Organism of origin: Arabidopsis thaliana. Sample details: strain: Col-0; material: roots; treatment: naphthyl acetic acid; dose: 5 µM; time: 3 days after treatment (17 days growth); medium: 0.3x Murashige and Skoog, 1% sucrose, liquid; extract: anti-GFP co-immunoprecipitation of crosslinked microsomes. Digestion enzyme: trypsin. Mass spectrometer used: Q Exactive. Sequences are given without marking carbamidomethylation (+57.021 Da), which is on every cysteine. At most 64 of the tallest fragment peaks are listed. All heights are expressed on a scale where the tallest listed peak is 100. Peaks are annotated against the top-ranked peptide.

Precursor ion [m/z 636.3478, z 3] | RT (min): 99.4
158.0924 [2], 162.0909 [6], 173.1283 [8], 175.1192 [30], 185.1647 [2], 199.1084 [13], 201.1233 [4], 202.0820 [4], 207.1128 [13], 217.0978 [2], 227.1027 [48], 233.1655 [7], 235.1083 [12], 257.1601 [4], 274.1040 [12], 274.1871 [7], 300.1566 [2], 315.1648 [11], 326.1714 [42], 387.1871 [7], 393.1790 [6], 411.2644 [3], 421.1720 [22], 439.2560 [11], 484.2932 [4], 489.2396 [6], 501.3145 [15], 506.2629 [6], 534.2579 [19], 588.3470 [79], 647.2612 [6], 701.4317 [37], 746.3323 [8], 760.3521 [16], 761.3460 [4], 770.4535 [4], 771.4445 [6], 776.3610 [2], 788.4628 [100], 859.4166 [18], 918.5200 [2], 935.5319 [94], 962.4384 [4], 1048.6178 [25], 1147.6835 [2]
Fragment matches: 175.12 y1 +R; 274.19 y2 +V; 501.31 y4 +NL; 588.35 y5 +S; 701.43 y6 +L; 788.46 y7 +S; 935.53 y8 +F; 1048.62 y9 +L; 1147.68 y10 +V; 235.11 b2 +FS; 421.17 b4 +GE; 534.26 b5 +I; 760.35 b7 +PE; 859.42 b8 +V; 158.09 y1-NH3; 257.16 y2-NH3; 484.29 y4-NH3; 770.45 y7-H2O; 217.10 b2-H2O; 207.11 a2; 393.18 a4; 506.26 a5; 173.13 internal SL-CO; 199.11 internal PE-CO; 201.12 internal SL; 202.08 internal SN; 227.10 internal PE; 274.10 internal SGE; 300.16 internal GEI; 315.16 internal LSN; 326.17 internal PEV; 387.19 internal SGEI; 439.26 internal IPEV
Best candidate: FSGEIPEVLFSLSNLVR
Certainty: 99%
Modifications: none
Elemental formula: C88H139N21O26
Bonds covered: 12 of 16
Stretches of unproven order: F1-S2, G3-E4, P6-E7, N14-L15